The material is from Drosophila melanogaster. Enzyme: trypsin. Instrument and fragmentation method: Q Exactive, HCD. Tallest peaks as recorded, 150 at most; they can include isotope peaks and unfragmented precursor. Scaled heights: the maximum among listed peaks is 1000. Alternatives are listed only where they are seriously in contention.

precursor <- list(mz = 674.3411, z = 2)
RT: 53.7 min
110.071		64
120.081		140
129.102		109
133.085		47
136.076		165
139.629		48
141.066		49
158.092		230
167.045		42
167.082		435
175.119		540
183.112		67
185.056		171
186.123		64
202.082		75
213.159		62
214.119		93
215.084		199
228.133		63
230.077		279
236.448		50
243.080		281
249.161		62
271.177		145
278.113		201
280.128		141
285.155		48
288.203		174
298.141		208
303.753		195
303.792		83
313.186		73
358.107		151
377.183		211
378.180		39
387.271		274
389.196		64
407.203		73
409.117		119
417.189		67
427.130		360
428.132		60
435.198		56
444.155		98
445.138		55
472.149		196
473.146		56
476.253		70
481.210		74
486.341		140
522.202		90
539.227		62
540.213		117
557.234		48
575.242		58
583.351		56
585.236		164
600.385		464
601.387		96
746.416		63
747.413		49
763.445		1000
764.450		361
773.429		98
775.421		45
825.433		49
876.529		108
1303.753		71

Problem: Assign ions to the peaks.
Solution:
175.119	y1 +R
288.203	y2 +I
387.271	y3 +V
486.341	y4 +V
600.385	y5 +N
763.445	y6 +Y
876.529	y7 +I
243.080	b2 +(pyro)-QM
358.107	b3 +D
472.149	b4 +N
585.236	b5 +I
158.092	y1-NH3
271.177	y2-NH3
583.351	y5-NH3
746.416	y6-NH3
215.084	a2
444.155	a4
186.123	internal NV-CO
202.082	internal DN-CO
213.159	internal VI
214.119	internal NV
228.133	internal NI
230.077	internal DN
278.113	internal YN
313.186	internal NVV
377.183	internal YNV
476.253	internal YNVV
136.076	Imm-Y
601.387	y5+i
747.413	y6-NH3+i
764.450	y6+i

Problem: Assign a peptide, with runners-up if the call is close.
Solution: (pyro)-QMDNIYNVVIR - 0.99

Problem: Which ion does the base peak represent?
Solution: The ion y6 accounts for m/z 763.445: the last 6 residues (YNVVIR), charge 1+.